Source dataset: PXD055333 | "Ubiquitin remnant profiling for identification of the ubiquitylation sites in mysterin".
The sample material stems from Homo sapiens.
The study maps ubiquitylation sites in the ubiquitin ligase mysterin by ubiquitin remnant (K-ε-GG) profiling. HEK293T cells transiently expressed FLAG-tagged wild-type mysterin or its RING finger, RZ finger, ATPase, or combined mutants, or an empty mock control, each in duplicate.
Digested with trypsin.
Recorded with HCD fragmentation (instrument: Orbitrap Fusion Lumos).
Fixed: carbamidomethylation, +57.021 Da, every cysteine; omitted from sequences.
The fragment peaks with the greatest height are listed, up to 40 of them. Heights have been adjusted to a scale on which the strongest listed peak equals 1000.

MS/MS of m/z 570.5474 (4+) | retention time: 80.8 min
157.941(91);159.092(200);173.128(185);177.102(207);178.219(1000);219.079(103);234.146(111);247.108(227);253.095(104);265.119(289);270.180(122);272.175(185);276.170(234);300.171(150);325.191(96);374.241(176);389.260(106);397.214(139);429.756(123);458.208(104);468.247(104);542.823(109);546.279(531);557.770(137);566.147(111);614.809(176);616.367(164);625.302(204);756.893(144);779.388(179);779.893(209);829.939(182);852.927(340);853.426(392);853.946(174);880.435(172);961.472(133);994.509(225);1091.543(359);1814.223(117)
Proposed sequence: FKLWFTLDHPPKDWAYSK (0.99)
PTMs: none
Calculated monoisotopic mass: 2278.1575 Da
Backbone bonds with an ion: 10 of 17
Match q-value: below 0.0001
Source protein: NADH-cytochrome b5 reductase 1 (CYB5R1, Q9UHQ9)
Protein positions: 237-254
Assigned peaks:
- immonium W, 159.092
- y2, 234.146
- b2, 276.170
- b3, 389.260
- y3, 397.214
- y4, 468.247
- y9(2+), 546.279
- y10(2+), 614.809
- y13(2+), 779.388
- y13(2+) M+1, 779.893
- y14(2+), 852.927
- y14(2+) M+1, 853.426
- y7-NH3, 880.435
- y8, 994.509
- y9, 1091.543